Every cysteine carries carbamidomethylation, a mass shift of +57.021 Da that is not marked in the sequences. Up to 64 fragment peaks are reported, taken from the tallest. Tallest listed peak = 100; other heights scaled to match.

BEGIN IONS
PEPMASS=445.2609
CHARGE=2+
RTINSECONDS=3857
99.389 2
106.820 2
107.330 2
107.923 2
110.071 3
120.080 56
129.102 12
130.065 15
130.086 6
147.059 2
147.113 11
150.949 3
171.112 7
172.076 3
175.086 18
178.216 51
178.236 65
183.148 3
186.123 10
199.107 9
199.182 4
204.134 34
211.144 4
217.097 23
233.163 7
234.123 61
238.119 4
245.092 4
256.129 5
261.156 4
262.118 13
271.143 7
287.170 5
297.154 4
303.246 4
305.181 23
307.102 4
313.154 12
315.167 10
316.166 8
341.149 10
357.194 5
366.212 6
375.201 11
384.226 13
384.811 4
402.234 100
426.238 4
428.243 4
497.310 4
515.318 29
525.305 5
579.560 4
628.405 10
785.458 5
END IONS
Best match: NFLLPTGK
Match confidence: almost certain
Molecular formula: C42H68N10O11
Theoretical neutral mass: 888.5069 Da
Precursor mass error: +0.4 ppm
Cleavages seen: 6 of 7
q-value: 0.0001
Observed mass: 888.507 Da
Stretches of unproven order: N1-F2
Peak assignments:
147.11 → y1
204.13 → y2
305.18 → y3
402.23 → y4
515.32 → y5
628.41 → y6
262.12 → b2
375.20 → b3
129.10 → y1-H2O
130.09 → y1-NH3
186.12 → y2-H2O
287.17 → y3-H2O
384.23 → y4-H2O
497.31 → y5-H2O
245.09 → b2-NH3
357.19 → b3-H2O
234.12 → a2
171.11 → int. PT-CO
183.15 → int. LP-CO
199.11 → int. PT
211.14 → int. LP
238.12 → int. PTG-H2O
256.13 → int. PTG
120.08 → immonium F

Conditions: The sample is from Arabidopsis thaliana. Experimental condition: strain: Col-0; method: IP-MS, 140 min gradient, Orbitrap. Protein digestion was performed with trypsin. Note that fragmentation was by HCD.